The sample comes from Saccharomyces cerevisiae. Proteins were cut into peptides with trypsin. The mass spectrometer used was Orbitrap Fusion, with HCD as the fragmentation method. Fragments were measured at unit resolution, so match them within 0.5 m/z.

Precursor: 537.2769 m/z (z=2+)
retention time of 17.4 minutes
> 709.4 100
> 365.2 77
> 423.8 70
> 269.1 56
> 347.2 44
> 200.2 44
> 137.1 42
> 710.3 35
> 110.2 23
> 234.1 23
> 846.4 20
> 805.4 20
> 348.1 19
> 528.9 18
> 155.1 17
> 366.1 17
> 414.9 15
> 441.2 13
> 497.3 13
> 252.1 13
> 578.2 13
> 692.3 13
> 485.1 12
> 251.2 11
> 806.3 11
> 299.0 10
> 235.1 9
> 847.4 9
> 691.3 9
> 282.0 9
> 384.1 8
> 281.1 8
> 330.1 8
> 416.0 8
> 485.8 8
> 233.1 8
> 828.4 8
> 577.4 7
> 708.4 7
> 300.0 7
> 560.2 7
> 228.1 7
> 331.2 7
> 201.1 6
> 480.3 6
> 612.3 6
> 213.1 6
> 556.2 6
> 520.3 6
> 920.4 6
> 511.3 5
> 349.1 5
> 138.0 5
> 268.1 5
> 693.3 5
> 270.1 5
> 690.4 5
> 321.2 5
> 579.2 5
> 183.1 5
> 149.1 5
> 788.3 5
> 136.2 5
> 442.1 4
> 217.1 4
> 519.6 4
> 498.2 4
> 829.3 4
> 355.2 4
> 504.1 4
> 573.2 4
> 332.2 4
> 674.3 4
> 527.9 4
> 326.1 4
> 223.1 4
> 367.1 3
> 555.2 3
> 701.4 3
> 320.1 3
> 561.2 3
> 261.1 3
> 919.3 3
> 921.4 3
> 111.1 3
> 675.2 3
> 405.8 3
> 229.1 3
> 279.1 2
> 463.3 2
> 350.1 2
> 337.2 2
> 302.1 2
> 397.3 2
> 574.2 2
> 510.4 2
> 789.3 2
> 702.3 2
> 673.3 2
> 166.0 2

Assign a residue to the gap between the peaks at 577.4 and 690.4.
The observed gap, 113.0, agrees with the residue mass of leucine or isoleucine (L/I), 113.1.

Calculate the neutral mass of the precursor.
1072.539 Da, obtained as 2 × (m/z − 1.00728).

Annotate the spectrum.
155.1 -> y1; 269.1 -> y2; 384.1 -> y3; 497.3 -> y4; 612.3 -> y5; 709.4 -> y6; 846.4 -> y7; 423.8 -> y7++; 228.1 -> b2; 365.2 -> b3; 577.4 -> b5; 690.4 -> b6; 805.4 -> b7; 919.3 -> b8; 137.1 -> y1-H2O; 251.2 -> y2-H2O; 252.1 -> y2-NH3; 691.3 -> y6-H2O; 692.3 -> y6-NH3; 828.4 -> y7-H2O; 347.2 -> b3-H2O; 560.2 -> b5-NH3; 673.3 -> b6-NH3; 788.3 -> b7-NH3; 200.2 -> a2; 337.2 -> a3; 498.2 -> y4 isotope; 561.2 -> b5-NH3 isotope; 693.3 -> y6-NH3 isotope; 710.3 -> y6 isotope; 789.3 -> b7-NH3 isotope; 806.3 -> b7 isotope; 847.4 -> y7 isotope

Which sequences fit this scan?
NLHPDIDNK[+8.0142] (prob. 99%)

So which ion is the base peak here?
The annotation at m/z 709.4 is y6, which stands for the last 6 residues (PDIDNK), charge 1+.

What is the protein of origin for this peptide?
Polyadenylate-binding protein, cytoplasmic and nuclear (PAB1, P04147), residues 132 to 140.